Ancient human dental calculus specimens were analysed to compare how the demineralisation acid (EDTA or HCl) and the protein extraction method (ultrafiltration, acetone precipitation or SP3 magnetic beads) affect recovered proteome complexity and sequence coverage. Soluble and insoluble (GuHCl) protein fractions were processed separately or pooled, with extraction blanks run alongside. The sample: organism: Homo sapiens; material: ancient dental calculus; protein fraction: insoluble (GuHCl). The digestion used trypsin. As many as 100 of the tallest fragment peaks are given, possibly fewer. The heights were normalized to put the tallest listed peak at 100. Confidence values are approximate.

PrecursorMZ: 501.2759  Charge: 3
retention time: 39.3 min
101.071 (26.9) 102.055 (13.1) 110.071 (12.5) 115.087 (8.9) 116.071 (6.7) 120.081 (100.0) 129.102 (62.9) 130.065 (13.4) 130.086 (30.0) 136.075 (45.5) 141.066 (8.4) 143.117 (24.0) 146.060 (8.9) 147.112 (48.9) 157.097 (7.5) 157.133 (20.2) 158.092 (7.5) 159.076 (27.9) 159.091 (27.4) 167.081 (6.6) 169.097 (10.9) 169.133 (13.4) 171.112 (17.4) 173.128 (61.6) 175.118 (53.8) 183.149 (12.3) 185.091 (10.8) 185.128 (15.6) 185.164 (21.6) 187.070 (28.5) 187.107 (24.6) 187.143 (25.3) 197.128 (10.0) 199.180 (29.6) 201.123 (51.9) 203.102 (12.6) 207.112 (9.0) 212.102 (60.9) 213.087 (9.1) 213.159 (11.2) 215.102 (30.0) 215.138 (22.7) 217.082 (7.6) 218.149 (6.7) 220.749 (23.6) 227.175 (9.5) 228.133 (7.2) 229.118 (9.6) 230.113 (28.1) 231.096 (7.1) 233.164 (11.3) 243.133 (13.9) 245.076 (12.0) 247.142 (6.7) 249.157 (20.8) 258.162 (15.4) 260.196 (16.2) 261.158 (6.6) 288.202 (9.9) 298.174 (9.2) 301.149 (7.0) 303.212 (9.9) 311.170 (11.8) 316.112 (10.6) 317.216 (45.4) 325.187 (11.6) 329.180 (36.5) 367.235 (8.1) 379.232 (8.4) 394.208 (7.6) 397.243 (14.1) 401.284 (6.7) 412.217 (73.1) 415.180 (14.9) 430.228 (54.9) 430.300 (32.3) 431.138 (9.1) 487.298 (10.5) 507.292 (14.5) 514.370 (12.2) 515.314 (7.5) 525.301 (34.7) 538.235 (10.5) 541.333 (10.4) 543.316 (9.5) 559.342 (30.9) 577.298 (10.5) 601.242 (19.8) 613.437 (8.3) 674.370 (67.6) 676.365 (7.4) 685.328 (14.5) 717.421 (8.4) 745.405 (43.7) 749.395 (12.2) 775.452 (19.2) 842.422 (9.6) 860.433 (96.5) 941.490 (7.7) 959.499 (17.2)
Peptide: TVQTIVDADELGIK 99%
Mass error: +1.6 ppm | Explained intensity: 44% | Bonds covered: 12 of 13 | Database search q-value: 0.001
Ion assignments:
m/z 147.112: y(1) +K
m/z 260.196: y(2) +I
m/z 317.216: y(3) +G
m/z 430.300: y(4) +L
m/z 559.342: y(5) +E
m/z 674.370: y(6) +D
m/z 745.405: y(7) +A
m/z 860.433: y(8) +D
m/z 959.499: y(9) +V
m/z 201.123: b(2) +TV
m/z 329.180: b(3) +Q
m/z 430.228: b(4) +T
m/z 543.316: b(5) +I
m/z 129.102: y(1)-H2O
m/z 130.086: y(1)-NH3
m/z 541.333: y(5)-H2O
m/z 842.422: y(8)-H2O
m/z 941.490: y(9)-H2O
m/z 311.170: b(3)-H2O
m/z 412.217: b(4)-H2O
m/z 525.301: b(5)-H2O
m/z 173.128: a(2)
m/z 515.314: a(5)
m/z 316.112: internal-ADE
m/z 415.180: internal-DELG
m/z 431.138: internal-DADE
m/z 101.071: imm. Q
m/z 102.055: imm. E